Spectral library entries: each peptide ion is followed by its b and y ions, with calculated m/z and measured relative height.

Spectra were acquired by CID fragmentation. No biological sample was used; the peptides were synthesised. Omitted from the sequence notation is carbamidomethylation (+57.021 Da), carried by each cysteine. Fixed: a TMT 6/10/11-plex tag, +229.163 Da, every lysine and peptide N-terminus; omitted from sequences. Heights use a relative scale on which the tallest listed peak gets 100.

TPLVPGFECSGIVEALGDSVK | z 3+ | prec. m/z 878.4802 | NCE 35
(331.218 7) b1
(376.276 99) y1
(459.777 1) y7²⁺
(475.344 29) y2
(541.355 13) b3
(562.376 23) y3
(573.832 4) y9²⁺
(630.374 6) y10²⁺
(640.423 100) b4
(658.885 6) y11²⁺
(677.403 28) y4
(702.401 7) y12²⁺
(734.425 73) y5
(737.476 7) b5
(782.416 8) y13²⁺
(794.497 17) b6
(846.937 48) y14²⁺
(847.509 28) y6
(918.546 13) y7
(920.472 5) y15²⁺
(941.566 14) b7
(948.982 6) y16²⁺
(997.509 10) y17²⁺
(1047.043 4) y18²⁺
(1047.588 11) y8
(1070.608 11) b8
(1103.585 2) y19²⁺
(1146.657 7) y9
(1152.111 2) y20²⁺
(1230.639 11) b9
(1259.741 1) y10
(1316.762 1) y11
(1317.671 12) b10
(1487.777 6) b12
(1586.845 2) b13
(1715.888 1) b14
(1786.925 1) b15

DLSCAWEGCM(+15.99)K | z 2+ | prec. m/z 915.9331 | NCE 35
(345.197 40) b1
(376.276 20) y1
(458.281 28) b2
(523.311 2) y2
(545.313 31) b3
(683.342 3) y3
(687.296 7) y9²⁺
(705.344 41) b4
(740.363 60) y4
(776.381 63) b5
(869.406 35) y5
(962.460 56) b6
(1055.485 42) y6
(1091.503 100) b7
(1126.522 22) y7
(1148.524 14) b8
(1286.553 17) y8
(1308.555 16) b9
(1373.585 14) y9
(1455.590 9) b10
(1486.669 13) y10

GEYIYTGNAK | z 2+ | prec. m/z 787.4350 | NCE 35
(287.192 8) b1
(376.276 24) y1
(416.234 48) b2
(447.313 17) y2
(561.356 11) y3
(579.298 67) b3
(579.821 25) y8²⁺
(618.377 49) y4
(692.382 81) b4
(719.425 61) y5
(855.445 43) b5
(882.488 100) y6
(956.493 22) b6
(995.572 41) y7
(1013.514 8) b7
(1127.557 16) b8
(1158.636 39) y8
(1198.594 18) b9
(1287.678 5) y9